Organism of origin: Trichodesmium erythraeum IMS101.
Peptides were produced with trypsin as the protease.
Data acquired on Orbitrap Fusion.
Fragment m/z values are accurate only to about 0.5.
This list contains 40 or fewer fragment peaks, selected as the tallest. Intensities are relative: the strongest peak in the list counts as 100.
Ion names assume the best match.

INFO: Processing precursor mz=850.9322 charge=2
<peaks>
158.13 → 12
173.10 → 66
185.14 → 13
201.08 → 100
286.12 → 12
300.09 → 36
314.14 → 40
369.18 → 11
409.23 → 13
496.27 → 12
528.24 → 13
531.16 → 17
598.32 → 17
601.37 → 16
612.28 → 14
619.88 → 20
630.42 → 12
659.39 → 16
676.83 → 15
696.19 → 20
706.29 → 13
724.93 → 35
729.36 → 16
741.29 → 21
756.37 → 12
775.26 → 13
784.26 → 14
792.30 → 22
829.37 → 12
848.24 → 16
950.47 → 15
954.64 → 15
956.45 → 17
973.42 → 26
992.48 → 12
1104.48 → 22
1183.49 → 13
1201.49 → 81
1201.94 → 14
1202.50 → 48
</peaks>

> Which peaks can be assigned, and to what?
{"173.10": "a2", "201.08": "b2", "286.12": "a3", "314.14": "b3", "409.23": "y3", "496.27": "y4", "601.37": "y11²⁺", "659.39": "y5", "829.37": "y7", "956.45": "y9-NH3", "973.42": "y9", "1104.48": "y10", "1183.49": "y11-H2O", "1201.49": "y11"}

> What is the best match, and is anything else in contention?
TVLADPMGSGLYSYVK, 0.99

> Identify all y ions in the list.
y3, y4, y5, y7, y9, y10 and y11.